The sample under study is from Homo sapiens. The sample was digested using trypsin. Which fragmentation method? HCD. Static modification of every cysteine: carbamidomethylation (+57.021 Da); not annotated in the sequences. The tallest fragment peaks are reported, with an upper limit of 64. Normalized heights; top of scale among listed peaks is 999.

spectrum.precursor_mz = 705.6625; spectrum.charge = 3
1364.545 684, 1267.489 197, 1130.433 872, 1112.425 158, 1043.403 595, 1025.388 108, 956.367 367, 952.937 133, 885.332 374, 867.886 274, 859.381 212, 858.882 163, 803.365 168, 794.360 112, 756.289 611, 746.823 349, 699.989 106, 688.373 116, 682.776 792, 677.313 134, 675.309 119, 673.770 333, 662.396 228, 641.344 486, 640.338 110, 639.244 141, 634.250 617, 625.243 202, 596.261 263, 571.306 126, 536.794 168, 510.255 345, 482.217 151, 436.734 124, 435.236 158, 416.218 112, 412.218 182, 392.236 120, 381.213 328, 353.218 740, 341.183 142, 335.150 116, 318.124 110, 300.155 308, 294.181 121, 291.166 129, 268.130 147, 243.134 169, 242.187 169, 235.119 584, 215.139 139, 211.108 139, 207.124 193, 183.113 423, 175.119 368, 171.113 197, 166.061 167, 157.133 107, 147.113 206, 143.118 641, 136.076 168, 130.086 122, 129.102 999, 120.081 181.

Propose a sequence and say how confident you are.
[-17.0265]-QVGLELKPHSSAECNFCR (0.99)

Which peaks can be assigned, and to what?
  120.081 Imm-F
  143.118 GL-28 internal
  171.113 GL internal
  175.119 y1
  183.113 a2
  207.124 PH-28 internal
  211.108 b2
  215.139 LE-28 internal
  235.119 PH internal
  242.187 LK internal
  243.134 LE internal
  268.130 b3
  300.155 GLE internal
  318.124 y2-17
  335.150 y2
  353.218 a4
  381.213 b4
  482.217 y3
  510.255 b5
  536.794 b10(2+)
  571.306 b11-18(2+)
  596.261 y4
  625.243 y10-18(2+)
  634.250 y10(2+)
  673.770 y11-18(2+)
  682.776 y11(2+)
  699.989 p-17(3+)
  746.823 y12(2+)
  756.289 y5
  794.360 y13-18(2+)
  803.365 y13(2+)
  858.882 y14-18(2+)
  859.381 y14-17(2+)
  867.886 y14(2+)
  885.332 y6
  952.937 y16(2+)
  956.367 y7
  1025.388 y8-18
  1043.403 y8
  1112.425 y9-18
  1130.433 y9
  1267.489 y10
  1364.545 y11